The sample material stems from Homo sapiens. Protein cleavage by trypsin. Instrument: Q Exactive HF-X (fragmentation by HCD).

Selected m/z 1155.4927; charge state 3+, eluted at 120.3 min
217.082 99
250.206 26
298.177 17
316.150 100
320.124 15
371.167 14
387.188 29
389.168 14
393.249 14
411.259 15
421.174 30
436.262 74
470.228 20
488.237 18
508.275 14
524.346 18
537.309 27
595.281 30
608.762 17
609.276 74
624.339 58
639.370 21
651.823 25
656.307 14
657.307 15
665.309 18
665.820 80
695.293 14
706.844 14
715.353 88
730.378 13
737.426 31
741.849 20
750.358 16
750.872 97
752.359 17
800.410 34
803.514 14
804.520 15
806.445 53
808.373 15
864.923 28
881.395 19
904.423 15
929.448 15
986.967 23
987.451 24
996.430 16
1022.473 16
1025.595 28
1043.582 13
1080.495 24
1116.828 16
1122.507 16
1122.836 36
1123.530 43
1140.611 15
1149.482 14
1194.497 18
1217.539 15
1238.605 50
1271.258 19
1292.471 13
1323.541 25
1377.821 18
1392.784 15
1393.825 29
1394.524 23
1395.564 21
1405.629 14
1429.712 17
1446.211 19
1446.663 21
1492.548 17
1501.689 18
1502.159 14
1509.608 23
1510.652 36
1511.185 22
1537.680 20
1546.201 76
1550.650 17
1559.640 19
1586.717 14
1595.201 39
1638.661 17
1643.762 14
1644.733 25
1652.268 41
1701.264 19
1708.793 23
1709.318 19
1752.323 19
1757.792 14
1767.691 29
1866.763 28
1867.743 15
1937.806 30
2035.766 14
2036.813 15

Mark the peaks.
250.206 [y2]; 752.359 [y6]; 881.395 [y7]; 996.430 [y8]; 1292.471 [y10]; 1492.548 [y12]; 2035.766 [y17]; 695.293 [b7]; 808.373 [b8]; 1080.495 [b11]; 1217.539 [b12]; 609.276 [b12 2+]; 665.820 [b13 2+]; 1429.712 [b14]; 715.353 [b14 2+]; 750.872 [b15 2+]; 800.410 [b16 2+]; 864.923 [b17 2+]; 929.448 [b18 2+]; 986.967 [b19 2+]; 1022.473 [b20 2+]; 1194.497 [y10-H3PO4]; 1323.541 [y11-H3PO4]; 1509.608 [y13-H3PO4]; 1767.691 [y15-H3PO4]; 1866.763 [y16-H3PO4]; 1937.806 [y17-H3PO4]; 657.307 [b13-NH3 2+]; 706.844 [b14-NH3 2+]; 1122.836 [precursor-H3PO4 3+]; 1149.482 [precursor-H2O 3+]

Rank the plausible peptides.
{"C(cam)GSGPVHISGQHLVAVEEDAES(ph)EDEEEEDVK(+4)": "99%"}